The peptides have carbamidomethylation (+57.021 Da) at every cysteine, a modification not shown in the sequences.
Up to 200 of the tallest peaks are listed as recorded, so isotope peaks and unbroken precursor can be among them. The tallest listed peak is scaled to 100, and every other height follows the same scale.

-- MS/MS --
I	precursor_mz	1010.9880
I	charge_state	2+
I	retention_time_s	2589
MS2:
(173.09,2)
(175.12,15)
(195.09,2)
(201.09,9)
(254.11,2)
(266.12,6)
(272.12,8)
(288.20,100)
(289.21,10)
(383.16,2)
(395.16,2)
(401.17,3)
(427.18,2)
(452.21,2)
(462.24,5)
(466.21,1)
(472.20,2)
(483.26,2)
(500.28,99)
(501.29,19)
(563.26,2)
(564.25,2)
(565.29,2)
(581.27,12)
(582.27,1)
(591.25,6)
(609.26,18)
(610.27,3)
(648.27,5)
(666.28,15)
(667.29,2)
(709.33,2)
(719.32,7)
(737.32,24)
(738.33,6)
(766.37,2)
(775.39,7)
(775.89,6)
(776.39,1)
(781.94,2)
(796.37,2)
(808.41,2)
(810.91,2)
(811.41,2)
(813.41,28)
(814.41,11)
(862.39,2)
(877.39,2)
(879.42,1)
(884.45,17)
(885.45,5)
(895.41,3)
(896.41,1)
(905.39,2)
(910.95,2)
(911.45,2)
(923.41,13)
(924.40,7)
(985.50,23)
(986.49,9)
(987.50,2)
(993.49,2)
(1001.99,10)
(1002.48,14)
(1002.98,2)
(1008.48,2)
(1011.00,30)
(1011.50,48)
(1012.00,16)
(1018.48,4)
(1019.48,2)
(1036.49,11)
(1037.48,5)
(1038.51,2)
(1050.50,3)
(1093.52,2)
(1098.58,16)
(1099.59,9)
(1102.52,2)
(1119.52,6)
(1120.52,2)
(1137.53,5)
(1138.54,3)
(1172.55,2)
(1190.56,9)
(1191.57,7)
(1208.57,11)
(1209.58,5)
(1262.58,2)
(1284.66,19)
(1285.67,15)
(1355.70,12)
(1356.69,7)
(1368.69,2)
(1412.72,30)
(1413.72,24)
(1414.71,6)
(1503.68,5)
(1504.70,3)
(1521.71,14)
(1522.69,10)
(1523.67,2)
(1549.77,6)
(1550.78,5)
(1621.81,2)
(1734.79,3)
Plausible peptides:
* EAAEAHGAWLTAPTDPDLR, confident
Calculated monoisotopic mass: 2019.9650 Da
Precursor error: -1.8 ppm
Share of listed intensity explained: 92%
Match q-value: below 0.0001
From protein: Nitroreductase domain-containing protein (FRAAL1586, Q0RQD4)
Species: Frankia alni
Precursor neutral mass: 2019.961 Da
Peak annotations: 175.12 y1+, 288.20 y2+, 500.28 y4+, 813.41 y7+, 884.45 y8+, 985.50 y9+, 1098.58 y10+, 1284.66 y11+, 1355.70 y12+, 1412.72 y13+, 1549.77 y14+, 775.39 y14++, 810.91 y15++, 910.95 y17++, 201.09 b2+, 272.12 b3+, 401.17 b4+, 472.20 b5+, 609.26 b6+, 666.28 b7+, 737.32 b8+, 923.41 b9+, 1036.49 b10+, 1137.53 b11+, 1208.57 b12+, 1521.71 b15+, 483.26 y4-NH3+, 796.37 y7-NH3+, 254.11 b3-H2O+, 383.16 b4-H2O+, 591.25 b6-H2O+, 648.27 b7-H2O+, 719.32 b8-H2O+, 905.39 b9-H2O+, 1018.48 b10-H2O+, 1119.52 b11-H2O+, 1190.56 b12-H2O+, 1503.68 b15-H2O+, 173.09 a2+, 581.27 a6+, 709.33 a8+, 895.41 a9+, 1001.99 precursor-H2O++, 1002.48 precursor-NH3++, 1011.00 precursor++, 195.09 internal HG, 266.12 internal AHG, 452.21 internal HGAW, 289.21 y2+ isotope, 501.29 y4+ isotope, 582.27 a6+ isotope, 610.27 b6+ isotope, 667.29 b7+ isotope, 738.33 b8+ isotope, 775.89 y14++ isotope, 776.39 y14++ 2nd isotope, 811.41 y15++ isotope, 814.41 y7+ isotope, 885.45 y8+ isotope, 896.41 a9+ isotope, 911.45 y17++ isotope, 924.40 b9+ isotope, 986.49 y9+ isotope, 987.50 y9+ 2nd isotope, 1002.98 precursor-NH3++ isotope, 1011.50 precursor++ isotope, 1012.00 precursor++ 2nd isotope, 1019.48 b10-H2O+ isotope, 1037.48 b10+ isotope, 1099.59 y10+ isotope, 1120.52 b11-H2O+ isotope, 1191.57 b12-H2O+ isotope, 1209.58 b12+ isotope, 1285.67 y11+ isotope, 1413.72 y13+ isotope, 1550.78 y14+ isotope

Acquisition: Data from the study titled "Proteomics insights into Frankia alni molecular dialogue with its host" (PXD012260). Sample from Frankia alni ACN14a. Sample details: strain: ACN14a. The peptides come from proteins digested with trypsin. Acquisition instrument: Q Exactive.